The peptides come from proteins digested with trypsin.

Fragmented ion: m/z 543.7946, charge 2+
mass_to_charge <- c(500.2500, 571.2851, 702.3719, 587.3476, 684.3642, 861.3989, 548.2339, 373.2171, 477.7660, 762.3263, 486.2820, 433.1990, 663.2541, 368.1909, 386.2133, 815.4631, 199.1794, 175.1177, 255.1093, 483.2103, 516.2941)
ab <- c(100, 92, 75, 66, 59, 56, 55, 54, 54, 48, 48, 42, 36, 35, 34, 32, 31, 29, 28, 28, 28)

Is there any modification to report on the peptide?
No reportable modification.

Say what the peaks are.
175.1177 -> y1 +R | 587.3476 -> y5 | 702.3719 -> y6 +D | 815.4631 -> y7 +L | 486.2820 -> y8^2+ +R | 500.2500 -> b4 | 571.2851 -> b5 +A | 684.3642 -> b6 +I | 477.7660 -> y8-17^2+ | 255.1093 -> b2-17 | 368.1909 -> b3-17 | 483.2103 -> b4-17

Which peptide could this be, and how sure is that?
DRLDAIVER (confidence 0.99)

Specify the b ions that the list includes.
b4, b5 and b6.

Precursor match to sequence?
Theoretical m/z 543.7987; mass error -7.6 ppm.